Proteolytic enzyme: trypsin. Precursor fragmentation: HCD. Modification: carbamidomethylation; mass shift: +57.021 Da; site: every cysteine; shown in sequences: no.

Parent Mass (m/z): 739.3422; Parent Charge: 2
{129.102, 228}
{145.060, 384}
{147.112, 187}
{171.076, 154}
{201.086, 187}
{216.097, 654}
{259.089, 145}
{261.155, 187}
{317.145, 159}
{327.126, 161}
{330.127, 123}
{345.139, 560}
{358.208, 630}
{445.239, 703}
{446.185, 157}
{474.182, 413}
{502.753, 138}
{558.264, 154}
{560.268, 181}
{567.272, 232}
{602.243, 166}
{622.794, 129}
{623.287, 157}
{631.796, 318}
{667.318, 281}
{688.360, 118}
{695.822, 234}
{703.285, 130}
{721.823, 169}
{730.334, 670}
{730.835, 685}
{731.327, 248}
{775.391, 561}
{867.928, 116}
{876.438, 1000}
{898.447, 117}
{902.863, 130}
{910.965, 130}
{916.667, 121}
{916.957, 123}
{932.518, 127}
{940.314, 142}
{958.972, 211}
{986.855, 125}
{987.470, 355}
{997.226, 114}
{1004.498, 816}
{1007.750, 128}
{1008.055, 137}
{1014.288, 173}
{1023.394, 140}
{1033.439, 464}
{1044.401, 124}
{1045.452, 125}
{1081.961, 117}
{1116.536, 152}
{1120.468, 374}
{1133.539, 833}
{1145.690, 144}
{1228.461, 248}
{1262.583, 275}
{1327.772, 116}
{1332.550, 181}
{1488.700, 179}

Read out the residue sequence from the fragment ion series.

Since the precursor at m/z 739.3422 has charge 2+, its neutral mass is 1476.670 Da.

y series, reading in from the C-terminus, initial value water plus a proton (19.018):
y1 147.112: +128.094 = K
y2 261.155: +114.043 = N
y3 358.208: +97.053 = P
y4 445.239: +87.031 = S
y5 560.268: +115.029 = D
y6 688.360: +128.092 = K
y7 775.391: +87.031 = S
y8 876.438: +101.047 = T
y9 1004.498: +128.060 = Q
y10 1133.539: +129.041 = E
y11 1262.583: +129.044 = E
Step from the final y ion to the whole peptide (MH+): 215.09 = perhaps N + T, or Q + S (order unknown)

b ladder as read from the N-terminus, with a proton (1.007) as the base:
b2 145.060: +144.053 = perhaps G + S (order unknown)
b3 216.097: +71.037 = A
b4 345.139: +129.042 = E
b5 474.182: +129.043 = E
b6 602.243: +128.061 = Q
b7 703.285: +101.042 = T
b(n) 1033.439: +330.154 = an unassigned stretch
b(n) 1120.468: +87.029 = S
Mass difference, last b ion to MH+ minus H2O: 339.20 = an unassigned stretch

Reading, N- to C-terminus: [gap 144.053]AEEQTSKDSPNK (unresolved stretches are given as masses).

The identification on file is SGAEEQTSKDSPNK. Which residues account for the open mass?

Gap 144.053 -> SG (144.053)
Its calculated mass is 1476.669 Da, and the precursor gives 1476.670.

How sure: near certain
Peak assignments: 129.10 -> y1-H2O, 145.06 -> b2, 147.11 -> y1, 201.09 -> int AE, 216.10 -> b3, 261.16 -> y2, 317.15 -> a4, 327.13 -> b4-H2O, 330.13 -> int AEE, 345.14 -> b4, 358.21 -> y3, 445.24 -> y4, 446.19 -> a5, 474.18 -> b5, 502.75 -> y9(2+), 558.26 -> y10-H2O(2+), 560.27 -> y5, 567.27 -> y10(2+), 602.24 -> b6, 622.79 -> y11-H2O(2+), 623.29 -> y11-NH3(2+), 631.80 -> y11(2+), 667.32 -> y12(2+), 688.36 -> y6, 695.82 -> y13(2+), 703.29 -> b7, 730.33 -> parent-H2O(2+), 730.84 -> parent-NH3(2+), 775.39 -> y7, 876.44 -> y8, 987.47 -> y9-NH3, 1004.50 -> y9, 1033.44 -> b10, 1120.47 -> b11, 1133.54 -> y10, 1262.58 -> y11